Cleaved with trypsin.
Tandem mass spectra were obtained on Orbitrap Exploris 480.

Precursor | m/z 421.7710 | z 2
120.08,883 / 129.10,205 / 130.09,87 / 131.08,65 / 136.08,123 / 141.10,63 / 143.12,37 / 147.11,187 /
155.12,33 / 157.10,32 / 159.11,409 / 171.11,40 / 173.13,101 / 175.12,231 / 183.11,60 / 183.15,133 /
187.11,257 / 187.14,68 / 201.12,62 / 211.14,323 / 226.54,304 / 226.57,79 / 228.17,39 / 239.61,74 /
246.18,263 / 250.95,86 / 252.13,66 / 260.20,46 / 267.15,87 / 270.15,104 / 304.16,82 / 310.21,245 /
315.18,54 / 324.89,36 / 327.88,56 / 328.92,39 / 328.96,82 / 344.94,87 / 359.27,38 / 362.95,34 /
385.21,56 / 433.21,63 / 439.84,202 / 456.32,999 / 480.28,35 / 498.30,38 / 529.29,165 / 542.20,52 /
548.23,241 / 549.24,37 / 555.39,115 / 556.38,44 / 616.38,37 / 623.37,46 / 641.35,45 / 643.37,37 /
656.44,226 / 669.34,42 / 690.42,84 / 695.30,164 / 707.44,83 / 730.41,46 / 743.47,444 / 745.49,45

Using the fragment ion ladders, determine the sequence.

With m/z 421.7710 and charge 2+, the precursor has a neutral mass of 841.527 Da.

From the C-terminus, the y series, with water plus one proton (19.018) as its origin:
y1 147.11: +128.09 = K
y2 246.18: +99.07 = V
y3 359.27: +113.09 = L/I
y4 456.32: +97.05 = P
y5 555.39: +99.07 = V
y6 656.44: +101.05 = T
y7 743.47: +87.03 = S
Going from the last y ion to the whole peptide (MH+): 99.06 = V

The matched peptide reads VSTVPIVK and has a calculated mass of 841.527 Da. Caveat: nothing in these steps tells L from I.

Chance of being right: 0.99
Fragment matches:
| m/z | ion |
|---|---|
| 129.10 | y(1)-H2O |
| 130.09 | y(1)-NH3 |
| 147.11 | y(1) |
| 159.11 | a(2) |
| 187.11 | b(2) |
| 228.17 | y(2)-H2O |
| 246.18 | y(2) |
| 270.15 | b(3)-H2O |
| 310.21 | int VPI |
| 359.27 | y(3) |
| 385.21 | int STVP |
| 456.32 | y(4) |
| 555.39 | y(5) |
| 656.44 | y(6) |
| 743.47 | y(7) |